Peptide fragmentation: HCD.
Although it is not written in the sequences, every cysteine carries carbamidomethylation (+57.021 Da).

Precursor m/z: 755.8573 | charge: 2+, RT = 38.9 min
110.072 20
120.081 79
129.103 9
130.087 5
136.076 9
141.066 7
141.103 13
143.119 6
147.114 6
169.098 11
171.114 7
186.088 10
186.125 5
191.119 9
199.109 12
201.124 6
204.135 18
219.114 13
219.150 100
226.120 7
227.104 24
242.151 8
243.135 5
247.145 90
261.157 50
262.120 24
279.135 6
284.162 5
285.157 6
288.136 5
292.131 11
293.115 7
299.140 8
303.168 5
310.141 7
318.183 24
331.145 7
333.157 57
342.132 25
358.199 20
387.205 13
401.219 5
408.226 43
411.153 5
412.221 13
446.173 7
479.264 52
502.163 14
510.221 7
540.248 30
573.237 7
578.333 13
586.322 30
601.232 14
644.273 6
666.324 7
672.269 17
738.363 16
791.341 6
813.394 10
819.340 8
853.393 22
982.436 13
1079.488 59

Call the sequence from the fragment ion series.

Precursor m/z 755.8573, charge 2+, neutral mass 1509.700 Da.

y ladder from the C-terminus, baseline water + proton = 19.018:
y2 204.135: +185.117 = a gap, perhaps G + K
y3 261.157: +57.022 = G
y4 408.226: +147.069 = F
y5 479.264: +71.038 = A
y6 578.333: +99.069 = V
y7 738.363: +160.030 = C(+57.02)
y8 853.393: +115.030 = D
y9 982.436: +129.043 = E
y10 1079.488: +97.052 = P
Remainder from the last y ion to MH+: 431.22 = a gap of unknown composition

Beginning at a proton (1.007), read the b ions from the N-terminus:
b2 247.145: +246.138 = a gap, perhaps F + V
b3 318.183: +71.038 = A

b 318.183 plus y 1079.488 differs from the neutral mass plus two protons by 114.04 = N

That gives (246.138 Da)ANPEDCVAFG(185.117 Da); these steps do not settle the rest.

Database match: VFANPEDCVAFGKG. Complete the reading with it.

The gap of 246.138 is VF, calculated 246.137.
The gap of 185.117 is KG, calculated 185.116.
Total: 1509.692 Da calculated, 1509.700 Da from the precursor.

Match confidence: 0.99
Annotation: immonium F = 120.081 | int. VA-CO = 143.119 | int. VA = 171.114 | int. AN = 186.088 | y2-H2O = 186.125 | int. FA-CO = 191.119 | int. PE-CO = 199.109 | y2 = 204.135 | int. FA = 219.114 | a2 = 219.150 | int. PE = 227.104 | b2 = 247.145 | y3 = 261.157 | b3 = 318.183 | int. CVA = 331.145 | int. FAN = 333.157 | int. PED = 342.132 | y4 = 408.226 | int. DCVA = 446.173 | y5 = 479.264 | int. PEDC = 502.163 | y10^2 = 540.248 | y6 = 578.333 | int. PEDCV = 601.232 | int. PEDCVA = 672.269 | y7 = 738.363 | y8 = 853.393 | y9 = 982.436 | y10 = 1079.488